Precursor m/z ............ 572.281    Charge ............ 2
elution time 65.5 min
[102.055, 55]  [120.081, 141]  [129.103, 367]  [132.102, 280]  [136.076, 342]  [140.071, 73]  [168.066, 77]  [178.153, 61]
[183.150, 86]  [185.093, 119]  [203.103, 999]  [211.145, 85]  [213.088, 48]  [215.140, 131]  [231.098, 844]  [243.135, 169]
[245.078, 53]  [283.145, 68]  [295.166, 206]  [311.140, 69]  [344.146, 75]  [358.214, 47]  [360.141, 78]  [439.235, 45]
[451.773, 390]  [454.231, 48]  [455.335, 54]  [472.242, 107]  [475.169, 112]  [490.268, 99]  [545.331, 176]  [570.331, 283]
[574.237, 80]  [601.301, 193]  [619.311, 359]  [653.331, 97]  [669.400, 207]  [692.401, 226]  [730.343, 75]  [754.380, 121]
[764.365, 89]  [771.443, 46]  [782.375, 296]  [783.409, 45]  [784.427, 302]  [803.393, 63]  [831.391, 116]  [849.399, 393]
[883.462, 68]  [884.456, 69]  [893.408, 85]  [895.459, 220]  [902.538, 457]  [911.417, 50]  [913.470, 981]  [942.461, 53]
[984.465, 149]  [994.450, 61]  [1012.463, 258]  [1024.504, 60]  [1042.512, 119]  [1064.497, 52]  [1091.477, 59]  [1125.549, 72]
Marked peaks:
* 203.103 = a2
* 913.470 = y7
* 231.098 = b2
* 849.399 = b7
* 136.076 = imm. Y
* 784.427 = y6
* 570.331 = y4
* 132.102 = y1
* 1012.463 = b8
* 895.459 = y7-H2O
* 669.400 = y5
* 295.166 = y2
* 984.465 = a8
* 120.081 = imm. F
* 1042.512 = y8
* 831.391 = b7-H2O
* 475.169 = b4
* 472.242 = internal EDVK
* 490.268 = internal DVKF
* 574.237 = b5
* 360.141 = b3
* 344.146 = internal EDV
* 311.140 = internal FY
* 283.145 = internal FY-CO
* 994.450 = b8-H2O
* 1024.504 = y8-H2O
* 102.055 = imm. E
* 245.078 = internal ED
* 213.088 = b2-H2O
* 439.235 = internal KFY
Assignment: TEEDVKFYL
P(correct): 99%
Modified residues: none
Order not fixed by the main ion series: K6-F7

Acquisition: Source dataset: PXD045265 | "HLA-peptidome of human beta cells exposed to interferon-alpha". organism=Homo sapiens. HLA-I immunoprecipitation with W6/32 antibody, peptides eluted in 10% acetic acid, fractionated by RP-HPLC (odd/even pools), analysed on Ultimate 3000 RSLCnano with Fusion Lumos, C18 column, DDA, label-free. The sample: strain: ECN90 beta-cell line; material: pancreatic beta cells; treatment: interferon-alpha; fraction: odd HPLC fractions pool. There was no protease digestion in this experiment.